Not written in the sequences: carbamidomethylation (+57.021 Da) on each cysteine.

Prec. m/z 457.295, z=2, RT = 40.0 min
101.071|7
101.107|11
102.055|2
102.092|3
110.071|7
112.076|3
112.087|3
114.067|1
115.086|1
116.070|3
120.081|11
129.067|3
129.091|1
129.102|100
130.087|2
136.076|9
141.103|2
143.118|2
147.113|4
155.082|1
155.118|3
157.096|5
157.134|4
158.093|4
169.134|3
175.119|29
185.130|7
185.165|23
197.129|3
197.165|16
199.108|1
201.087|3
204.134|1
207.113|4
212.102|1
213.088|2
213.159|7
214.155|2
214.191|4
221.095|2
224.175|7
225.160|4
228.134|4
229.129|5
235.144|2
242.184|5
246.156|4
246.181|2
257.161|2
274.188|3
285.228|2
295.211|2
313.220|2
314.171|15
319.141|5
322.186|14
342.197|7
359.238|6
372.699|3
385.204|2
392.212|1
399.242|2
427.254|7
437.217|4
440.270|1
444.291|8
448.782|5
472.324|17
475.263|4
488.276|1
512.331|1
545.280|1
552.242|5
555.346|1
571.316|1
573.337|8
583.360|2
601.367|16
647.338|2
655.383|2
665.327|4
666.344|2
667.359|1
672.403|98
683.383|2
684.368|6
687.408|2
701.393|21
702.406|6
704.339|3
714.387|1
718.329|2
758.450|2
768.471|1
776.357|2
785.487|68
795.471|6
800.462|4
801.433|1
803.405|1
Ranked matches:
  KLAELIAR	secure
Modifications: none
Chemical formula: C41H76N12O11
Calculated mass: 912.5757 Da
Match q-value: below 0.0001
Taxon: Cupriavidus metallidurans
Measured neutral mass: 912.575 Da
Fragment assignments: 175.119: y1 +R, 246.156: y2 +A, 359.238: y3 +I, 472.324: y4 +L, 601.367: y5 +E, 672.403: y6 +A, 785.487: y7 +L, 242.184: b2 +KL, 313.220: b3 +A, 555.346: b5 +EL, 158.093: y1-NH3, 229.129: y2-NH3, 583.360: y5-H2O, 655.383: y6-NH3, 224.175: b2-H2O, 225.160: b2-NH3, 295.211: b3-H2O, 101.107: a1, 214.191: a2, 285.228: a3, 448.782: p-NH3++, 157.134: internal LA-CO, 185.130: internal LA, 201.087: internal AE, 314.171: internal LAE, 427.254: internal LAEL, 102.055: immonium E, 112.087: immonium R-NH3

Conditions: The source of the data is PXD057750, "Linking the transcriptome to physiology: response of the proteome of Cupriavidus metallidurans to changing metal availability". The sample was sourced from Cupriavidus metallidurans CH34. Experimental condition: medium: Tris-buffered mineral salt medium with sodium gluconate. Proteins were proteolysed with trypsin. MS/MS on Orbitrap Exploris 480, fragmentation by HCD.